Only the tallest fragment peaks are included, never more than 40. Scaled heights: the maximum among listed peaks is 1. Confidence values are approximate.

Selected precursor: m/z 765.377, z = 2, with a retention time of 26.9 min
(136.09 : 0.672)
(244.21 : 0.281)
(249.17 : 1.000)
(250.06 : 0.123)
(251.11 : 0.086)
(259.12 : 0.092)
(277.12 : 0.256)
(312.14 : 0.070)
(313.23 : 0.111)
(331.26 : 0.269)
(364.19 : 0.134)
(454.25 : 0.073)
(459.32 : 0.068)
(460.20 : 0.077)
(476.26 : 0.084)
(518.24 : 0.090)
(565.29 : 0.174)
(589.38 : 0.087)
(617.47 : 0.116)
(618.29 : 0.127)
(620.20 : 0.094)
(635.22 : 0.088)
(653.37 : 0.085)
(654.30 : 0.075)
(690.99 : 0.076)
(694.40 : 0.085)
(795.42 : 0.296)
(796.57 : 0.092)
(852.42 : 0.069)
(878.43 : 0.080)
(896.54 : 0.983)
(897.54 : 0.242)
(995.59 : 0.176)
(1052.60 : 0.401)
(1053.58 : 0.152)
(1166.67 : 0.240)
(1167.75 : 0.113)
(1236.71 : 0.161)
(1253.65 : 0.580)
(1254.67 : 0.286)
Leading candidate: LYSNGVTTESFSPK (very high, 99%)
Modifications: none
From protein: Kelch repeat-containing protein (Ccel_1097, B8HZV6)
Location: 294-307
Taxon: Ruminiclostridium cellulolyticum
Marked peaks:
249.17  a2
896.54  y8
136.09  imm(Y)
1253.65  y12
1052.60  y10
795.42  y7
1254.67  y12+i
244.21  y2
331.26  y3
277.12  b2
897.54  y8+i
1166.67  y11
995.59  y9
565.29  y5
1236.71  y12-17
1053.58  y10+i
364.19  b3
617.47  b6-17
1167.75  y11+i
313.23  y3-18
796.57  y7+i
259.12  b2-18
518.24  b5-17
694.40  y6
878.43  y8-18
460.20  b4-18

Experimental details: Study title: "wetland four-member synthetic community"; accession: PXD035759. enzyme=trypsin. Acquired on LTQ Orbitrap Elite with HCD. Fragment masses are of low resolution, good to about 0.5 m/z.